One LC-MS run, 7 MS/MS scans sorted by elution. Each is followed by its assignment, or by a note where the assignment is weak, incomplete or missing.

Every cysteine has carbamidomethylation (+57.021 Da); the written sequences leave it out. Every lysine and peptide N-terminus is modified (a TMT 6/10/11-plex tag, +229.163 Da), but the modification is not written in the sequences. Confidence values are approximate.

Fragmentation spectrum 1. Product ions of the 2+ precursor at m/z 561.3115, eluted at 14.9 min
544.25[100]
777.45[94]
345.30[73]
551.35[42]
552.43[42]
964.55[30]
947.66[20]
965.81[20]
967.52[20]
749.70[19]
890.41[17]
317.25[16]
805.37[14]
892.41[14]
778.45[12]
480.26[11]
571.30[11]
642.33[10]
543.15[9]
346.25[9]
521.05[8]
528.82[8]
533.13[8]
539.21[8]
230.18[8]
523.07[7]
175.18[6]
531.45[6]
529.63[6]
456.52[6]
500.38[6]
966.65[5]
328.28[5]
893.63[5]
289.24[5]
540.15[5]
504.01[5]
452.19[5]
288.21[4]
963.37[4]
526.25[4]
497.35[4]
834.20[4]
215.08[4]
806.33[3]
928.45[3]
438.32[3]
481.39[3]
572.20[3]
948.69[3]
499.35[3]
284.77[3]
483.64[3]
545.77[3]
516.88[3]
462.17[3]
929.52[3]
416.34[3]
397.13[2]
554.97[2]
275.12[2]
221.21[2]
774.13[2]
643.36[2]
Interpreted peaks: 175.18 y1+, 215.08 y2-NH3+, 289.24 a1+, 317.25 b1+, 328.28 y3-NH3+, 345.30 y3+, 480.26 b2+, 481.39 b2+ M+1, 551.35 b3+, 571.30 y5+, 572.20 y5+ M+1, 642.33 y6+, 643.36 y6+ M+1, 777.45 b5+, 778.45 b5+ M+1, 805.37 y7+, 806.33 y7+ M+1, 890.41 b6+, 947.66 b7+, 948.69 b7+ M+1
Peptide: SYAPELGR (99%)
Backbone bonds with an ion: 6 of 7

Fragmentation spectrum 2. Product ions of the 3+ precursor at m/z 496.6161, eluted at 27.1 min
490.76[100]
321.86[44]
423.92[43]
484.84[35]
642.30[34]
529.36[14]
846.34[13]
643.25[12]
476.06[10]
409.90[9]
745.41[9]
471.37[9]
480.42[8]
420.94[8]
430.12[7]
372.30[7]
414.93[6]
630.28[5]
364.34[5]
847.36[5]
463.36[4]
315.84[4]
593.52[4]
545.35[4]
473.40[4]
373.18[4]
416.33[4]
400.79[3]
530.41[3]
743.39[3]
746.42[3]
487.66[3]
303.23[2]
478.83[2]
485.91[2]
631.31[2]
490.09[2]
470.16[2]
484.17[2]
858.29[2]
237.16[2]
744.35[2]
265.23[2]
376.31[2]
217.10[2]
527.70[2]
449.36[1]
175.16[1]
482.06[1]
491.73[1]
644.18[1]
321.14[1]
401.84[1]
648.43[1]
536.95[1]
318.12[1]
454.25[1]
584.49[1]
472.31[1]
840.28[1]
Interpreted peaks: 303.23 y2+, 321.86 y5++, 372.30 y6++, 416.33 y3+, 423.92 b6++, 463.36 b7-H2O++, 471.37 y8-H2O++, 480.42 y8++, 490.76 prec-H2O+++, 529.36 b3+, 530.41 b3+ M+1, 545.35 y4+, 593.52 b9++, 630.28 b4+, 631.31 b4+ M+1, 642.30 y5+, 643.25 y5+ M+1, 743.39 y6+, 744.35 y6+ M+1, 745.41 b5+, 746.42 b5+ M+1, 846.34 b6+, 847.36 b6+ M+1
Peptide: SIVTDTPELQR (99%)
Backbone bonds with an ion: 7 of 10
Specificity: one end was not made by the enzyme

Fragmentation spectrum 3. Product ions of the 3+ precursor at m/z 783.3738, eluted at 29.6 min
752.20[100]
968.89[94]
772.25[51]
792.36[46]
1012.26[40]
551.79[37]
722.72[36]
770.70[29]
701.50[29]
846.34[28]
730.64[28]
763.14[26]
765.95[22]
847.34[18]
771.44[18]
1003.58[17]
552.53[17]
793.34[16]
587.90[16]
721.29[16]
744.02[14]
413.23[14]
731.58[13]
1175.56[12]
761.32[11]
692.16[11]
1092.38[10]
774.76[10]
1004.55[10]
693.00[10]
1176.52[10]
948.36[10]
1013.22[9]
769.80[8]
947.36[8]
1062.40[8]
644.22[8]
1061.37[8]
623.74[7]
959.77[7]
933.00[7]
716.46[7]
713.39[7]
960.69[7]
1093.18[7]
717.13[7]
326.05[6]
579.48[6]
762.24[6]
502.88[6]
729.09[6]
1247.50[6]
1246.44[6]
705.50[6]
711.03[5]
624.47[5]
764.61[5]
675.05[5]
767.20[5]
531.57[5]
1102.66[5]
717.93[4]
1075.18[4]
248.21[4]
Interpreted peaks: 326.05 y2+, 413.23 y3+, 531.57 y10++, 551.79 b8++, 623.74 y12++, 644.22 b10++, 692.16 y6+, 701.50 b11++, 721.29 b4+, 730.64 y14++, 752.20 b12++, 771.44 y7-H2O+ or b13-H2O++, 792.36 b5+, 793.34 b5+ M+1, 846.34 y8+, 847.34 y8+ M+1, 933.00 b16++, 947.36 y9+, 968.89 b17++, 1003.58 b7+, 1004.55 b7+ M+1, 1012.26 b18++, 1061.37 y10+, 1092.38 b19++, 1102.66 b8+, 1175.56 y11+, 1176.52 y11+ M+1, 1246.44 y12+
Peptide: YQEAAPNVANNTGPHAASCF (99%)
Backbone bonds with an ion: 14 of 19
Specificity: one end was not made by the enzyme

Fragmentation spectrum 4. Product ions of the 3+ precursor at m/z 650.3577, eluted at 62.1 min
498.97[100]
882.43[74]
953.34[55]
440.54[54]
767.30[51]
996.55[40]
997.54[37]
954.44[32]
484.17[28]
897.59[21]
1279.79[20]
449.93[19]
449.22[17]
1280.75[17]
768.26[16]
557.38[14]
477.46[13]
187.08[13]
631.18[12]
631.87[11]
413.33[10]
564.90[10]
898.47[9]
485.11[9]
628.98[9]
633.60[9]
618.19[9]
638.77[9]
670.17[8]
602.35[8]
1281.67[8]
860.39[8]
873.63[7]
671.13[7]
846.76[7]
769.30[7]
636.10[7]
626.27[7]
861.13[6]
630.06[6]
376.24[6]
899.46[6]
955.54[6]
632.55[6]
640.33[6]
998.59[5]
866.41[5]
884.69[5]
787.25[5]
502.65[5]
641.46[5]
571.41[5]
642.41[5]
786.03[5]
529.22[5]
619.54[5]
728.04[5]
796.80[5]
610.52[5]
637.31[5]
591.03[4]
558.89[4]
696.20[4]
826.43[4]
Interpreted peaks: 187.08 y2+, 449.22 b7++, 498.97 b8++, 571.41 b3+, 591.03 b10++, 631.87 b11-H2O++ or b11-NH3++, 670.17 y7+, 826.43 b6+, 882.43 b16++, 897.59 b7+, 898.47 b7+ M+1, 953.34 y10+, 954.44 y10+ M+1, 996.55 b8+, 1279.79 b11+, 1280.75 b11+ M+1
Peptide: VELPGTAVPSVPEDAAPA (90%)
Backbone bonds with an ion: 7 of 17
Specificity: one end was not made by the enzyme

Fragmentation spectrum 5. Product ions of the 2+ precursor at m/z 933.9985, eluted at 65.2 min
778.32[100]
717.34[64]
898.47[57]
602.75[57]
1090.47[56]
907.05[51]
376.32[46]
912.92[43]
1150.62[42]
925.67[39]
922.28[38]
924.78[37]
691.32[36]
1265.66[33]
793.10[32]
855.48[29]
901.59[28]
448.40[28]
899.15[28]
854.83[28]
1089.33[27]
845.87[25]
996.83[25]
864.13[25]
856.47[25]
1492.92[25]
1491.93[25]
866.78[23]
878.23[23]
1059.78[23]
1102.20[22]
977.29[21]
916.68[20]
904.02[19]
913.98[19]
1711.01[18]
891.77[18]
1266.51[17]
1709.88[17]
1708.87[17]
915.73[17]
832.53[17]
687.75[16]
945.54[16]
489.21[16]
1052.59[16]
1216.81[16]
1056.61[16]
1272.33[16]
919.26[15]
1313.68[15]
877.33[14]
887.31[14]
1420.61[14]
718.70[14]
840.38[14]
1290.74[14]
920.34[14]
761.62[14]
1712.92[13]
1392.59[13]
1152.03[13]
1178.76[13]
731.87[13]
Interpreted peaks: 376.32 y1+, 448.40 a2+, 489.21 y2+, 602.75 y8++ or y3+, 717.34 y4+, 832.53 y5+, 922.28 b6+, 924.78 prec-H2O++, 945.54 y6+, 1056.61 y7-H2O+, 1150.62 b8+, 1265.66 b9+, 1266.51 b9+ M+1, 1290.74 y9+, 1491.93 b11+, 1492.92 b11+ M+1
Peptide: DMTSEQ(deam)LDDILK (98%)
Backbone bonds with an ion: 7 of 11

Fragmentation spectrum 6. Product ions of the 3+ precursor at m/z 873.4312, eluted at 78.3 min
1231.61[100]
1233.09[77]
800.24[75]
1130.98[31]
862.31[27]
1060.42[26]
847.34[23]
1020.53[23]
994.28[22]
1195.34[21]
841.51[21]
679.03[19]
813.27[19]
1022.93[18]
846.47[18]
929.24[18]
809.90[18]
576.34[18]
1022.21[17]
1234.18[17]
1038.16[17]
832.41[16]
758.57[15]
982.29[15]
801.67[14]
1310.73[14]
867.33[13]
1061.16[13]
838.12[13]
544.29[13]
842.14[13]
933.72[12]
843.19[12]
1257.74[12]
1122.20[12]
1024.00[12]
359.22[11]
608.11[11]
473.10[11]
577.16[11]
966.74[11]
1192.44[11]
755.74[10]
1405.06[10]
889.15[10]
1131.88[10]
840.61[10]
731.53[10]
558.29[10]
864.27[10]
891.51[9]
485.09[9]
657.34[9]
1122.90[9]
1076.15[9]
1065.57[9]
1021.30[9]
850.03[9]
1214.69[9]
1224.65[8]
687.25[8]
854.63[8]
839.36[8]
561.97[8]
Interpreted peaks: -
Peptide: unassigned

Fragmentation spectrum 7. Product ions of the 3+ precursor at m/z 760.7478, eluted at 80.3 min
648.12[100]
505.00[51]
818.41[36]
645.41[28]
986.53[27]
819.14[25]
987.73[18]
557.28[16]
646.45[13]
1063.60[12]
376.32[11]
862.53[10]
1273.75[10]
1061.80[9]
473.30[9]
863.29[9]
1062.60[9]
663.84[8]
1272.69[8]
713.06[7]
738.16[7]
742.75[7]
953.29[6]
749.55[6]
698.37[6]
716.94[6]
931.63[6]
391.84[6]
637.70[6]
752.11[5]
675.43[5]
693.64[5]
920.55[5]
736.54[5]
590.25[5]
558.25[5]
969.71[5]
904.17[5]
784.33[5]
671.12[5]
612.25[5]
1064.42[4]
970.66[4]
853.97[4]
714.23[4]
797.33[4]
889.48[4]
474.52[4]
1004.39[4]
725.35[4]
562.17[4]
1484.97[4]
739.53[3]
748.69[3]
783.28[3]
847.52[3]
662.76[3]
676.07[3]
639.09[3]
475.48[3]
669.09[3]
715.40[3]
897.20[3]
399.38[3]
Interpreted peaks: -
Peptide: unidentified

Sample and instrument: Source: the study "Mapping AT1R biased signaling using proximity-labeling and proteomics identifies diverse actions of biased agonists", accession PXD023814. The origin of the sample is Homo sapiens. The sample: material: cells (streptavidin-enriched proximity-labeled proteins); genotype: doxycycline-inducible AT1R-APEX overexpression; extract: biotin-streptavidin enrichment; method: TMT multiplexed labeling, Orbitrap. Digest: trypsin. Precursors were fragmented using CID. Expect fragment mass errors of up to 0.5 m/z.